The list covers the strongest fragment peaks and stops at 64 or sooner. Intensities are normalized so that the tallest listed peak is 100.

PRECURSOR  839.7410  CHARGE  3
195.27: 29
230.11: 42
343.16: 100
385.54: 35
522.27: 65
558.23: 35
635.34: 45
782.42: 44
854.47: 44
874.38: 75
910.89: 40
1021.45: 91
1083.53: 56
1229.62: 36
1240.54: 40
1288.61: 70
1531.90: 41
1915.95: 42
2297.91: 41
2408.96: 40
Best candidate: EAALHIFWNFPGIFGNQQQHY
Chance of being right: 90%
Alternative assignments: none in contention
Formula: C120H161N31O30 | Theoretical neutral mass: 2516.2026 Da | Protein: Importin-5 (IPO5, O00410) | Location: 149-169 | Neutral mass: 2516.201 Da | Order not fixed by the main ion series: E1-H5, W8-F10, P11-I13, G15-Y21
Fragment ions:
1021.45,y8
874.38,y7
1288.61,y11
522.27,b5
635.34,b6
782.42,b7
1229.62,b10
558.23,y4-NH3

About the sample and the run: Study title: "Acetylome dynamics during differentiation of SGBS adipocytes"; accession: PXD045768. The sample is from Homo sapiens. The sample: strain: SGBS; material: differentiating adipocytes (cells); treatment: adipogenic differentiation; extract: acetyl-lysine immunoaffinity enriched peptides. The proteins underwent trypsin digestion. Acquisition was done on Q Exactive HF.